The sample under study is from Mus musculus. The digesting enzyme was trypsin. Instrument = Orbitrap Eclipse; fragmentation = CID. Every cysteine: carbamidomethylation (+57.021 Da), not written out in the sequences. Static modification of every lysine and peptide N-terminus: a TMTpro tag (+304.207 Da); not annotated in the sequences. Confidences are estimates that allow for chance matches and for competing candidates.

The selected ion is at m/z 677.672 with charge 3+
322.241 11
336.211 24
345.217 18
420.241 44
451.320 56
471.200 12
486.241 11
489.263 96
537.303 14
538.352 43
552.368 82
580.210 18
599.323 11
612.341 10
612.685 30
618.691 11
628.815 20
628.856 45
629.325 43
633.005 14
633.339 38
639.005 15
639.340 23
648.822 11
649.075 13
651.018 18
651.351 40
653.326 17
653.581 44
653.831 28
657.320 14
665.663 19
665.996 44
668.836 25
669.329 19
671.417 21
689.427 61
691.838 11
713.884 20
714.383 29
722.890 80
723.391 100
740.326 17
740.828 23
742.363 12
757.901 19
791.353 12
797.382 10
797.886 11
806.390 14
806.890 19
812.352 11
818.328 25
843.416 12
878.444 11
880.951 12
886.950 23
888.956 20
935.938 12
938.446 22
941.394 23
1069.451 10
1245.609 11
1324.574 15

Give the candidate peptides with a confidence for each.
DS[Phospho]PQEQSSVHTK (confidence 99%)

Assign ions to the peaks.
y3-H2O++ (336.211); y3++ (345.217); b1 (420.241); y1 (451.320); b2-H3PO4 (489.263); y7-NH3++ (537.303); y2 (552.368); y3-H2O (671.417); y3 (689.427); y10-H2O++ (713.884); y10-H2O++ M+1 (714.383); y10++ (722.890); y10++ M+1 (723.391); b10++ (740.326); b10++ M+1 (740.828); y11-H2O++ (797.382); y11-H2O++ M+1 (797.886); y11++ (806.390); y11++ M+1 (806.890); b4 (812.352); b5-H3PO4 (843.416); b5 (941.394); b6 (1069.451); b9-H2O (1324.574)

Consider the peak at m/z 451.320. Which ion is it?
That's y1 at m/z 451.320, in other words the last residue (K), charge 1+.

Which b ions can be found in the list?
b1, b4, b5, b6 and b10.